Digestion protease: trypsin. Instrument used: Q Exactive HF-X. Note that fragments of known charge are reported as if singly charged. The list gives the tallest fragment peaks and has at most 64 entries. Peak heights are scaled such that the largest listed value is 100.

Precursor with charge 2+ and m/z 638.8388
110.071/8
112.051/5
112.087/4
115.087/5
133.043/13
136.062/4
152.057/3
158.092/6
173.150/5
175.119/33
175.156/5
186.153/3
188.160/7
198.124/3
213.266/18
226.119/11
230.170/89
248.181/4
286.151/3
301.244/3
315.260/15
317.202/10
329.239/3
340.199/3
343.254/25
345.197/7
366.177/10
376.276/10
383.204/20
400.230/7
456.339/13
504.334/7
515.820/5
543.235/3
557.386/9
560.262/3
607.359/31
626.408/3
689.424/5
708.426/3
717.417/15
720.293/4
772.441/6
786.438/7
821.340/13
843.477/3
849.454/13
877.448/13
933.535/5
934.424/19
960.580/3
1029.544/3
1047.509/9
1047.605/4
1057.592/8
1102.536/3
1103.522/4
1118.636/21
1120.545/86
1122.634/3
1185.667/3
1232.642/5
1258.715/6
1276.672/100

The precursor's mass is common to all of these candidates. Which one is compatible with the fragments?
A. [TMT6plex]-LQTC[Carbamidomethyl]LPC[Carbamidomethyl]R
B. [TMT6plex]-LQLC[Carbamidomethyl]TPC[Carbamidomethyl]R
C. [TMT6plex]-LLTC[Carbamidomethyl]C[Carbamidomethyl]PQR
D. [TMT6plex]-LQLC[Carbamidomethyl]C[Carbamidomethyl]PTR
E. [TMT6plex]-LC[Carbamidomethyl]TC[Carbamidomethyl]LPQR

Option C.

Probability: 99%
Peaks accounted for:
- 112.09: imm(R-NH3)
- 133.04: imm(C(cam))
- 158.09: y1-NH3
- 175.12: y1
- 230.17: cleaved tag
- 286.15: y2-NH3
- 315.26: a1
- 343.25: b1
- 383.20: y3-NH3
- 400.23: y3
- 456.34: b2
- 543.24: y4-NH3
- 557.39: b3
- 560.26: y4
- 689.42: a4
- 717.42: b4
- 720.29: y5
- 821.34: y6
- 849.45: a5
- 877.45: b5
- 934.42: y7
- 1276.67: precursor